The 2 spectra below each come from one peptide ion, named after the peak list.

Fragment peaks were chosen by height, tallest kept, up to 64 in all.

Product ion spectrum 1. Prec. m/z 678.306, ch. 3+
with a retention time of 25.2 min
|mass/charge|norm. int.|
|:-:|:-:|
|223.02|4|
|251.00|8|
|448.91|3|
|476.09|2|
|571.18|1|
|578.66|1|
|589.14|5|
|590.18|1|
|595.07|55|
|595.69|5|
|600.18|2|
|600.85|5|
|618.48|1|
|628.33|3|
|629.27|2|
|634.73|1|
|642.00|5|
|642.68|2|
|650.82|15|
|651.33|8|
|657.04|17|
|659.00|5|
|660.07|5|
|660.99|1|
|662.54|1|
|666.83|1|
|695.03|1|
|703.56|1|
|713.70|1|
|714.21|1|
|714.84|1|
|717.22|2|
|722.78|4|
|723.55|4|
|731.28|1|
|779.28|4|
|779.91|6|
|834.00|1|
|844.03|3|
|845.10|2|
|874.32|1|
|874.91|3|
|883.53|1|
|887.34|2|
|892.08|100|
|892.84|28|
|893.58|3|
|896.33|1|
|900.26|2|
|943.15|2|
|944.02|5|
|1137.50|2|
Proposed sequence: M[Oxidation]CPQLQQYEMHGPEGLR, 0.99
Modified residues: oxidation on M1
Monoisotopic mass: 2031.8965 Da
Protein match: Alpha-2-macroglobulin (A2M, P01023)
Assigned peaks:
a2	223.02
b2	251.00
y8++	448.91
b5	589.14
b5 13C	590.18
y10++ or y15+++	595.07
y6	628.33
y11++	659.00
y13++	779.28
y15++	892.08

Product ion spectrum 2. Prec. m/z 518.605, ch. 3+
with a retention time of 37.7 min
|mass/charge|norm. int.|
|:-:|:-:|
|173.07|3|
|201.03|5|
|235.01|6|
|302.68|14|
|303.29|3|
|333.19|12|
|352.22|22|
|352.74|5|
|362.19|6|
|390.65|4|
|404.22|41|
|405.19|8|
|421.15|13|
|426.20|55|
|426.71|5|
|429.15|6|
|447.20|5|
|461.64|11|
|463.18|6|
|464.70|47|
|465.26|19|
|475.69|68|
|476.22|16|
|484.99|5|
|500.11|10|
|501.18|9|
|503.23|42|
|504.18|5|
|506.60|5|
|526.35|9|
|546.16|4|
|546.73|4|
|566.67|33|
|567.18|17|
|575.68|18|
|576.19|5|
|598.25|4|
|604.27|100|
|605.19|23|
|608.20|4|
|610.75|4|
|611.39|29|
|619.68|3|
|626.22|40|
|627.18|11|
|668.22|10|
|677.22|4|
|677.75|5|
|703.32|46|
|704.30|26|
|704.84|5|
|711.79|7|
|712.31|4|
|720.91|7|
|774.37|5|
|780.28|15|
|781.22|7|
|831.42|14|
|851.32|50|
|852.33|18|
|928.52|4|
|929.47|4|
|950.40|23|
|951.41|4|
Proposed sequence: MIPGNPSPGADLAVSK, 0.90
Modified residues: none
Monoisotopic mass: 1552.7919 Da
Protein match: Putative gastric cancer-related gene 224 protein (GCRG224, Q8WZA8)
Assigned peaks:
y3	333.19
y7++	352.22
y4	404.22
y4 13C	405.19
b9++	426.20
y9++	429.15
b10++	461.64
b12-H2O++	566.67
b12++	575.68
b13++	611.39
y7	703.32
y15++	711.79
b9	851.32
b9 13C	852.33

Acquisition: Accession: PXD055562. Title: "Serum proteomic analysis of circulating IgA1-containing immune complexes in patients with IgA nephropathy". The origin of the sample is Homo sapiens. The study asks which serum proteins travel with IgA1 in circulating immune complexes in IgA nephropathy. Serum IgA1 from patients and healthy controls was purified and separated by size exclusion chromatography into three molecular forms: immune complexes, polymeric IgA1 and monomeric IgA1. Each form was proteolytically digested and its proteome profiled by LC-MS. Digestion: trypsin. Mass spectrometer used: LTQ Orbitrap Velos. Fragment m/z values are accurate only to about 0.5.